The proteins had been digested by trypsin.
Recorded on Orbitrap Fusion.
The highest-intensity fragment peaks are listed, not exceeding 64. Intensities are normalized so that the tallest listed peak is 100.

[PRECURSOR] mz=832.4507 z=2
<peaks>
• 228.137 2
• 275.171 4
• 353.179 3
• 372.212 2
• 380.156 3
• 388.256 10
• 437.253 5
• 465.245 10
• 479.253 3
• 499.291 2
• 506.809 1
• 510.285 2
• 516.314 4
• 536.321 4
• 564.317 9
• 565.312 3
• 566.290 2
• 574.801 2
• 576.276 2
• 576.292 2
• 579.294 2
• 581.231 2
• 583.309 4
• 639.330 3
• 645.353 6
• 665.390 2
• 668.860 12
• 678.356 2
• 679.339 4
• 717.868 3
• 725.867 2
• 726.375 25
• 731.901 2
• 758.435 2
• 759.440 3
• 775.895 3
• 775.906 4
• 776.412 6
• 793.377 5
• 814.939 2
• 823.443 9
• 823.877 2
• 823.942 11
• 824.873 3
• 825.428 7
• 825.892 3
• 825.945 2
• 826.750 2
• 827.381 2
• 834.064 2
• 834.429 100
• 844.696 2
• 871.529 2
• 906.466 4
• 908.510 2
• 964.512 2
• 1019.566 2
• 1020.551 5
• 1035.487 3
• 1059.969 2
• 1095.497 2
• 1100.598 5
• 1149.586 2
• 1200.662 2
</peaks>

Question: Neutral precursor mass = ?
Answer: (m/z − 1.00728) × 2 = 1662.887 Da.

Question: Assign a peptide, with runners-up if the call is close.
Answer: IVDHVNDLLEQIQK [0.99]

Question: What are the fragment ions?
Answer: 726.375: y_12++, 668.860: y_11++, 823.942: prec-NH3++, 465.245: b_4, 388.256: y_3, 564.317: b_5, 823.443: prec-H2O++, 776.412: y_13++ isotope, 645.353: y_5, 793.377: b_7, 1100.598: y_9, 437.253: a_4, 516.314: y_4, 906.466: b_8, 536.321: a_5, 275.171: y_2, 775.906: y_13++, 717.868: y_12-NH3++, 871.529: y_7, 758.435: y_6, 574.801: b_10++, 566.290: b_10-NH3++, 499.291: y_4-NH3, 510.285: b_9++, 678.356: b_6, 1019.566: b_9